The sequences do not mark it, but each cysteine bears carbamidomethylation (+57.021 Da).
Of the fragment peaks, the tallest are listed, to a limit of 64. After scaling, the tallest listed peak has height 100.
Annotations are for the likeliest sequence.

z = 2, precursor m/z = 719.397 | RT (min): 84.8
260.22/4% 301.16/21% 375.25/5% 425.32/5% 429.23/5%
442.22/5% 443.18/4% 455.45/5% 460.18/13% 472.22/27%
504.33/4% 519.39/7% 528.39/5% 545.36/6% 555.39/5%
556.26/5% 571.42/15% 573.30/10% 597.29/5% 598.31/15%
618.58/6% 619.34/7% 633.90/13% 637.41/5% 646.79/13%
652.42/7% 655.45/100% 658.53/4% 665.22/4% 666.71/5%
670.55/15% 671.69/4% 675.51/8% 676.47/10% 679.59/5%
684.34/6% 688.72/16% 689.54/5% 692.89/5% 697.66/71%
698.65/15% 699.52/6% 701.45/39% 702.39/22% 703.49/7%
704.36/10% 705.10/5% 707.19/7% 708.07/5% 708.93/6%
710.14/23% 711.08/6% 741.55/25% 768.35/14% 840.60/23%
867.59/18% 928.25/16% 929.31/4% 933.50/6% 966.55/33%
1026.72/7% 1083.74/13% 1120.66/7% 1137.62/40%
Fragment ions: 301.16 [y3 +PGK] | 472.22 [y4 +K[Carbamyl]] | 571.42 [y5 +V] | 670.55 [y6 +V] | 741.55 [y7 +A] | 840.60 [y8 +V] | 1026.72 [y9 +W] | 1083.74 [y10 +G] | 655.45 [y12++ +PE] | 598.31 [b6] | 697.66 [b7 +V] | 768.35 [b8 +A] | 867.59 [b9 +V] | 966.55 [b10 +V] | 1137.62 [b11 +K[Carbamyl]] | 455.45 [y4-NH3] | 652.42 [y6-H2O] | 1120.66 [b11-NH3] | 671.69 [y6 iso1] | 698.65 [b7 iso1]
Best candidate: GAPEGWVAVVK[Carbamyl]PGK
Probability correct: 0.90
Modified residues: carbamylation on K11
Chemical formula: C66H104N18O18
Monoisotopic mass: 1436.7776 Da
Explained intensity: 57%
Bonds covered: 9 of 13
From protein: Large ribosomal subunit protein uL16 (rplP, P14577)
Location: 88-101
Organism: Bacillus subtilis
Neutral mass: 1436.779 Da
Order taken from the database: G1-A2, P3-E4, P12-K14

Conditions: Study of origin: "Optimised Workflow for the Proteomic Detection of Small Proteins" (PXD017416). The material is from Bacillus subtilis subsp. subtilis str. 168. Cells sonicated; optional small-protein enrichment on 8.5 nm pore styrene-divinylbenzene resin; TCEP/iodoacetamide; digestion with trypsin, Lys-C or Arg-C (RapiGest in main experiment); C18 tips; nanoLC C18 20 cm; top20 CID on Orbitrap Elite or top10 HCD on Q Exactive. The sample: strain: 168 trp+; material: cells; extract: Lys-C digest; method: LTQ Orbitrap Elite, CID. Digest: trypsin. The fragmentation method was CID. The fragment scans are low resolution (about ±0.5 m/z).